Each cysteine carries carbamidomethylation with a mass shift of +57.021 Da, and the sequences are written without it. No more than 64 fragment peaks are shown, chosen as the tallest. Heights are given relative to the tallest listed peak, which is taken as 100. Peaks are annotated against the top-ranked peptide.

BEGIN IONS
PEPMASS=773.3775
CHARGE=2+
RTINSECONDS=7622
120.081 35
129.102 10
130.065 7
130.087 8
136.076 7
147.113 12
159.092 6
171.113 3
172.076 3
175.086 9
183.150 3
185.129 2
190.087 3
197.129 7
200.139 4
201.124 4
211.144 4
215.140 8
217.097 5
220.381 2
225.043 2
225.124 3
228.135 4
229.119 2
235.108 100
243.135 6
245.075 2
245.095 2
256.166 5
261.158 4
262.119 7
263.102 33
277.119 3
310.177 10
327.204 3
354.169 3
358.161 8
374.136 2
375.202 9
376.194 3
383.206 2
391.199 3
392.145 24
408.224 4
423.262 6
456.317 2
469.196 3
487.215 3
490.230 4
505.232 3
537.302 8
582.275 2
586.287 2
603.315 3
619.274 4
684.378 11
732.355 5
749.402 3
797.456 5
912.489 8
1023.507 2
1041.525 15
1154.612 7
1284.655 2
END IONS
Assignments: 147.11 (y1 +K), 310.18 (y2 +Y), 423.26 (y3 +L), 537.30 (y4 +N), 684.38 (y5 +F), 797.46 (y6 +I), 912.49 (y7 +D), 1041.53 (y8 +E), 1154.61 (y9 +L), 263.10 (b2 +DF), 392.15 (b3 +E), 505.23 (b4 +L), 129.10 (y1-H2O), 130.09 (y1-NH3), 1023.51 (y8-H2O), 245.10 (b2-H2O), 374.14 (b3-H2O), 487.22 (b4-H2O), 235.11 (a2), 200.14 (internal NL-CO), 201.12 (internal DI-CO), 215.14 (internal EL-CO), 225.12 (internal EL-H2O), 228.14 (internal NL), 229.12 (internal DI), 243.14 (internal EL), 262.12 (internal FN), 277.12 (internal FE), 358.16 (internal LED), 375.20 (internal IFN), 391.20 (internal NLY), 490.23 (internal DIFN), 120.08 (imm. F), 136.08 (imm. Y)
Interpretation: DFELEDIFNLYK
Match confidence: 0.99
Modifications: none; Intensity explained: 78%; Cleavages seen: 10 of 11; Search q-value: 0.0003; Neutral mass: 1544.740 Da; Stretches of unproven order: D1-F2

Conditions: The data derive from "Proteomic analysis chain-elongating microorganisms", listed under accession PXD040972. Recorded for this sample: organism: Clostridium kluyveri-dominated enrichment culture; material: cell pellet; medium: mineral medium. The proteins had been digested by trypsin. Setup: Q Exactive, HCD.